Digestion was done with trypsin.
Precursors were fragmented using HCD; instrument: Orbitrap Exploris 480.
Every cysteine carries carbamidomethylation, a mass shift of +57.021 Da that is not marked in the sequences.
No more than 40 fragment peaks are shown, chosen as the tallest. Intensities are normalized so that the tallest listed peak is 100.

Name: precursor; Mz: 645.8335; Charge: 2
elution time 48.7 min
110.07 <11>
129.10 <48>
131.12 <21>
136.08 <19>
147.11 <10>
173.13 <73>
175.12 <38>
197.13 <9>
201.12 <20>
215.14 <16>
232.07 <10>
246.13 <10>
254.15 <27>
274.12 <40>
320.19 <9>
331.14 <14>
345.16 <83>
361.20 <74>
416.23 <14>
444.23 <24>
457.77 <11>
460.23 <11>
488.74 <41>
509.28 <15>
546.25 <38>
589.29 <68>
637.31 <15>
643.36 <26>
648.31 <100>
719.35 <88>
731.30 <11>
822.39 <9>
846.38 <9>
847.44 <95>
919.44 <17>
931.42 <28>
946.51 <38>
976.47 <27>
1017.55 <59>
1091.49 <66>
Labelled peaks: 175.12 y1 +R | 648.31 y6 | 719.35 y7 +A | 847.44 y8 +K | 946.51 y9 +V | 1017.55 y10 +A | 509.28 y10 2+ | 589.29 y11 2+ +C | 274.12 b2 +IC | 345.16 b3 +A | 444.23 b4 +V | 643.36 b6 +KA | 246.13 a2 | 416.23 a4 | 232.07 int CA | 331.14 int CAV
Suggested sequence: ICAVKAPGFGDR (firm)
Modifications: only the fixed ones; Elemental formula: C56H91N17O16S; Calculated monoisotopic mass: 1289.6550 Da; Mass error: -2.0 ppm; Intensity explained: 54%; Bonds covered: 7 of 11; Neutral mass: 1289.652 Da